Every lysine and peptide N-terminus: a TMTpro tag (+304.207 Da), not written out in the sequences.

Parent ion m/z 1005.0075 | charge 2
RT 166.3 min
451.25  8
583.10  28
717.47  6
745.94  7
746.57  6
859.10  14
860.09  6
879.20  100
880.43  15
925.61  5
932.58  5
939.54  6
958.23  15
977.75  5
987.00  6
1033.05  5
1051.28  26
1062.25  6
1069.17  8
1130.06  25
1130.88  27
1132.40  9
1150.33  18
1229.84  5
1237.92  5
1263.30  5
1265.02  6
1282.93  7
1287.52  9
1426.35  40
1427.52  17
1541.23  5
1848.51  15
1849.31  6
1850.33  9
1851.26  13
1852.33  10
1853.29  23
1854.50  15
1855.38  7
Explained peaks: y7 (879.20), y9 (1051.28), y10 (1150.33), y11 (1263.30), y12 (1426.35), b2 (583.10), b3 (745.94), b4 (859.10), b5 (958.23), y10-H2O (1132.40), b4 M+1 (860.09), y12 M+1 (1427.52)
Putative IDs: {"YDYIVGDWGYGQLR": "90%"}
PTMs: only the fixed ones
Mass error: -0.5 ppm
Observed mass: 2008.000 Da
Order not shown by the fragments: Y1-D2, G6-D7, W8-R14

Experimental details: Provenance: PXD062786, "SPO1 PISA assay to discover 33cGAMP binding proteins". Sample origin: Bacillus phage SPO1. The study asks which proteins in Bacillus phage SPO1-infected cell lysate bind the bacterial immune signal 3′3′-cGAMP, as part of discovering the anti-CBASS protein Acb4. Lysates were incubated with buffer, 3′3′-cGAMP or 3′3′-cGG, heated across a temperature gradient, and the soluble proteins were compared by TMT-multiplexed proteome integral solubility alteration (PISA) proteomics. Conditions of this sample: material: phage-infected cell lysate; extract: soluble protein after heat treatment (PISA); multiplexed conditions: buffer control, 3′3′-cGAMP 200 µM, 3′3′-cGG 200 µM; heat gradient 48–58 °C. Digestion of the proteins employed trypsin. Instrument used: Orbitrap Eclipse. Fragmentation used: CID. Fragment m/z values are accurate only to about 0.5.